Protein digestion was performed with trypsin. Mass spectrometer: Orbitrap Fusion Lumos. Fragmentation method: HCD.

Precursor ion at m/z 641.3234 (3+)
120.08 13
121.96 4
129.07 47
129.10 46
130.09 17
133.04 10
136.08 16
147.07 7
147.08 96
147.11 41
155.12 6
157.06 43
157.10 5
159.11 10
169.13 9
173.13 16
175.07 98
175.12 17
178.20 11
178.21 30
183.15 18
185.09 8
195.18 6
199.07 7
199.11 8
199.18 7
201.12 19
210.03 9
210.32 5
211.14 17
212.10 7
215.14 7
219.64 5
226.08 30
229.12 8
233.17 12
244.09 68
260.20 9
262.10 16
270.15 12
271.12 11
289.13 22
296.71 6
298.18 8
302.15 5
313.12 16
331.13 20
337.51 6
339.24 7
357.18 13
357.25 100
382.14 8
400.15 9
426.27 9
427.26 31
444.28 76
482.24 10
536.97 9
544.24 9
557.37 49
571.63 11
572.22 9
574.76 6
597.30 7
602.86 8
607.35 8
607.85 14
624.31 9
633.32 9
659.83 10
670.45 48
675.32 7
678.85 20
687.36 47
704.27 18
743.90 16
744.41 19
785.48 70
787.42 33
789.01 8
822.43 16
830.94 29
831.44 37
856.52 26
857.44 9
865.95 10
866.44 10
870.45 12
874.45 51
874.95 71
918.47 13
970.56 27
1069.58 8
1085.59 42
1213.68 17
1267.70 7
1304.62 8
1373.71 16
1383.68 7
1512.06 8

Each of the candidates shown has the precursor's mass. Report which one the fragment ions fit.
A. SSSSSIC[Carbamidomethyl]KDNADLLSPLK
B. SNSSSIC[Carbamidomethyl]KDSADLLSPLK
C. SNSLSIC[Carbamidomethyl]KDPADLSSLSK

It is A, SSSSSIC[Carbamidomethyl]KDNADLLSPLK.

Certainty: 99%
Annotation: y3 = 357.25, b2 = 175.07, a2 = 147.08, y4 = 444.28, y16^2+ isotope = 874.95, y7 = 785.48, b3-H2O = 244.09, y16^2+ = 874.45, y5 = 557.37, y6 = 670.45, y12^2+ = 687.36, y1-H2O = 129.10, b2-H2O = 157.06, y10 = 1085.59, y1 = 147.11, y15^2+ isotope = 831.44, y14^2+ = 787.42, y4-NH3 = 427.26, y15^2+ = 830.94, y9 = 970.56, y8 = 856.52, int. C[Carbamidomethyl]K = 289.13, b4-H2O = 331.13, y12-NH3^2+ = 678.85, int. SI = 201.12, y13^2+ isotope = 744.41, int. PL-CO = 183.15, int. PL = 211.14, y11 = 1213.68, y1-NH3 = 130.09, y12 = 1373.71, int. SI-CO = 173.13, b3 = 262.10, y13^2+ = 743.90, y15-NH3^2+ = 822.43, C(cam) immonium = 133.04, y4-H2O = 426.27, y2 = 260.20, int. SP = 185.09, int. DL = 229.12, int. LSP = 298.18, y11^2+ = 607.35, y3-H2O = 339.24, int. SP-CO = 157.10